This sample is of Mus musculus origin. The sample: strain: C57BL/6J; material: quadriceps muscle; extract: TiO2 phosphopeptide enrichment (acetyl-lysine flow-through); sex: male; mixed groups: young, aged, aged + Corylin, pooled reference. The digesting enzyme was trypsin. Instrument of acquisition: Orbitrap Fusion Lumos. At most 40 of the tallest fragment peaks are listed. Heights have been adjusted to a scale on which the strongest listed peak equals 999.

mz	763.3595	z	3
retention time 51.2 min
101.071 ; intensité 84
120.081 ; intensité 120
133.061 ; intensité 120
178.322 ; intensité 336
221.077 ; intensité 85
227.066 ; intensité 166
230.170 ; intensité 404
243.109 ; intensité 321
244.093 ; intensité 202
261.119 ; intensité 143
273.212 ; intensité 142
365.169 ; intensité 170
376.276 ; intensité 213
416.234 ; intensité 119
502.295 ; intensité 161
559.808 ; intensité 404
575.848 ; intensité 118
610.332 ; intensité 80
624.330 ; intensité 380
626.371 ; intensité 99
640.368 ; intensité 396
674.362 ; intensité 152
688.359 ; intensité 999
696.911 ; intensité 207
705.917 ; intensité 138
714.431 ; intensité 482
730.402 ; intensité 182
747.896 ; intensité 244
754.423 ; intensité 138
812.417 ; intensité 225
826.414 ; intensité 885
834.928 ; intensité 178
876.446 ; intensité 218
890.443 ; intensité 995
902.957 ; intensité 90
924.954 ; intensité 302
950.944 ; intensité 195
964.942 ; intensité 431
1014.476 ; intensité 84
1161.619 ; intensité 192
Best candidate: (+229.16)-ADETK(+229.16)DEQFEQC(+45.99)VQN
How sure: very strong, 99%
Monoisotopic mass: 2287.0502 Da; Precursor error: +2.8 ppm; Explained intensity: 57%; Backbone bonds with an ion: 10 of 14; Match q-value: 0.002; Precursor neutral mass: 2287.057 Da; Termini: one end was not made by the enzyme; Stretches of unproven order: A1-D2, E3-K5, F9-E10
Assigned peaks: 133.061 = y(1) +N, 261.119 = y(2) +Q, 416.234 = b(2) +(+229.16)-AD, 502.295 = b(5) 2+ +ETK(+229.16), 559.808 = b(6) 2+ +D, 624.330 = b(7) 2+ +E, 688.359 = b(8) 2+ +Q, 826.414 = b(10) 2+ +FE, 890.443 = b(11) 2+ +Q, 964.942 = b(12) 2+ +C(+45.99), 1014.476 = b(13) 2+ +V, 243.109 = y(2)-H2O, 244.093 = y(2)-NH3, 273.212 = a(1), 101.071 = immonium Q, 120.081 = immonium F, 230.170 = intact tag